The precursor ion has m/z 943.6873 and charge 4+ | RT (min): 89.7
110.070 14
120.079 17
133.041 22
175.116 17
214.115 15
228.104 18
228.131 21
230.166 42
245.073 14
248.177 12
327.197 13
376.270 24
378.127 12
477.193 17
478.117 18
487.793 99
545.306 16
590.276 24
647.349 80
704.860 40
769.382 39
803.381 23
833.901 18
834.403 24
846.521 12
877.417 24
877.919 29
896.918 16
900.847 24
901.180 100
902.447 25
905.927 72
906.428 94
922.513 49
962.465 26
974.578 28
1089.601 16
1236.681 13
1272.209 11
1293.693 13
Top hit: VTEM(ox)LVNVLNIC(cam)SDDELGSEEDGFDGATAAARK(tmt)
Assignment confidence: 99%
Mods: oxidation on M4, carbamidomethylation on C12 and a TMT 6/10/11-plex tag on K33
Precursor error: -16.3 ppm
Backbone bonds with an ion: 15 of 32
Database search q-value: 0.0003
What each peak is:
120.08	imm. F
133.04	imm. C(cam)
214.12	VN internal
228.13	LN internal
230.17	cleaved tag
245.07	DE internal
327.20	LVN internal
376.27	y1
378.13	TEM(ox) internal
477.19	b4
478.12	C(cam)SDD internal
487.79	y8++
545.31	y9++
590.28	b5
647.35	y11++
704.86	y12++
769.38	y13++
803.38	b7
833.90	y14++
834.40	y14++ 13C
846.52	y6
877.42	y15++
877.92	y15++ 13C
896.92	y16-H2O++
902.45	b8
905.93	y16++
906.43	y16++ 13C
962.47	y17++
974.58	y8
1089.60	y9
1293.69	y11

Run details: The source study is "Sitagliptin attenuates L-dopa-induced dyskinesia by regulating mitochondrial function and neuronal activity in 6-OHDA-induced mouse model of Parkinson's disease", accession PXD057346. Sampled organism(s): Mus musculus. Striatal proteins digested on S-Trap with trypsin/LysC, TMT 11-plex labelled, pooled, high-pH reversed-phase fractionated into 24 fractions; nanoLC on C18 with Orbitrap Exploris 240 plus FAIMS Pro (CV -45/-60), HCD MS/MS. The sample: run type: fraction series; material: striatum; mixed conditions: vehicle + L-dopa and sitagliptin + L-dopa; fraction: fraction 09. The enzyme used for digestion was trypsin. Spectra were acquired by HCD fragmentation; the instrument was Orbitrap Exploris 240.